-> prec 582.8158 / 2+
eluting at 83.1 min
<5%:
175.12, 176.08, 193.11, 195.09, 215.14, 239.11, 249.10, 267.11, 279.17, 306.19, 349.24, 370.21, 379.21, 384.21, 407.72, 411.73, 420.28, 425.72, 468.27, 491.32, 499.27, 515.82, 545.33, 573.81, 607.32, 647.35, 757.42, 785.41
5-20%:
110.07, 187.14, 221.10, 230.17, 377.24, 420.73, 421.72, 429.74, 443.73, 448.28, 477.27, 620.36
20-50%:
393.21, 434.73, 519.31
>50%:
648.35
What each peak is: 279.17: y2, 377.24: b1, 448.28: b2, 519.31: b3, 648.35: b4, 785.41: b5, 393.21: b5(2+), 443.73: b6(2+), 499.27: y4-H2O, 384.21: b5-H2O(2+), 434.73: b6-H2O(2+), 349.24: a1, 420.28: a2, 491.32: a3, 620.36: a4, 757.42: a5, 573.81: prec-H2O(2+), 187.14: TI-CO internal, 215.14: TI internal, 221.10: HT-H2O internal, 239.11: HT internal, 249.10: EH-H2O internal, 267.11: EH internal, 110.07: immonium H, 230.17: cleaved tag
Candidate: (tmt)-FAAEHTIF
Match confidence: 0.95
Modified residues: a TMT 6/10/11-plex tag on the N-terminus
Calculated monoisotopic mass: 1163.6178 Da
Precursor error: -0.6 ppm
Share of listed intensity explained: 79%
Organism: Mus musculus
Cleavage: one end was not made by the enzyme
Residues the ladder does not order: I7-F8

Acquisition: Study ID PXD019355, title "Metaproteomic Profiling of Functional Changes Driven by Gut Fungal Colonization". The biological source of the sample is Mus musculus. Gnotobiotic mice were colonized with a bacterial consortium, a fungal consortium, both, or kept germ-free to study how gut fungi change the host proteome. Jejunal tissue was analysed with TMT 6-plex labelling, with several samples mixed in each run. Recorded for this sample: material: jejunal tissue. Digestion enzyme: trypsin. For these measurements the instrument was Orbitrap Fusion Lumos and fragmentation was done by HCD.